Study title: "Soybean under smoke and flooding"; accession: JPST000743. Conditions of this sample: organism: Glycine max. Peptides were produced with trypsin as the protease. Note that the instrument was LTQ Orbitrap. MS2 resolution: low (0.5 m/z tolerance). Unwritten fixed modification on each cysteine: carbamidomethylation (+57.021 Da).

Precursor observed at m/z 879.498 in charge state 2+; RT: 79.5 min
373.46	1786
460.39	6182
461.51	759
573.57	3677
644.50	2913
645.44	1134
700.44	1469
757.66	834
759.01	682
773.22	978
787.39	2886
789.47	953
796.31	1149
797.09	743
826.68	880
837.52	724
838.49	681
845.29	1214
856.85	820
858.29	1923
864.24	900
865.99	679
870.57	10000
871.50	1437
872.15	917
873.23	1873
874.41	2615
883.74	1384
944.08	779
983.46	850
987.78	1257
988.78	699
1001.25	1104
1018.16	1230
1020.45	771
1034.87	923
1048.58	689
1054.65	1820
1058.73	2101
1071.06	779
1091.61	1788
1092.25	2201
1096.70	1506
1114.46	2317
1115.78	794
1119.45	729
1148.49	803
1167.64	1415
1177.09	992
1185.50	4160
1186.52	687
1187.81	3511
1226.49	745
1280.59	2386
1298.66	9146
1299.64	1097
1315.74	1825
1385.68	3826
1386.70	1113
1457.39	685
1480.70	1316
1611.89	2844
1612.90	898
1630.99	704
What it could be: {"DLTLQEAETIALSILK": "65%", "ELSLQEAETIALSILK": "20%"}
More than one peptide fits the precursor and some of the fragments.
Measured neutral mass: 1756.981 Da
Annotation (best match): 373.46 (y3) | 460.39 (y4) | 461.51 (y4 isotope) | 573.57 (y5) | 644.50 (y6) | 645.44 (y6 isotope) | 700.44 (b6) | 757.66 (y7) | 870.57 (p-H2O++) | 983.46 (b9-H2O) | 987.78 (y9) | 988.78 (y9 isotope) | 1058.73 (y10) | 1096.70 (b10-H2O) | 1114.46 (b10) | 1167.64 (b11-H2O) | 1185.50 (b11) | 1186.52 (b11 isotope) | 1187.81 (y11) | 1280.59 (b12-H2O) | 1298.66 (b12) | 1299.64 (b12 isotope) | 1315.74 (y12) | 1385.68 (b13) | 1386.70 (b13 isotope) | 1480.70 (b14-H2O) | 1611.89 (b15) | 1612.90 (b15 isotope)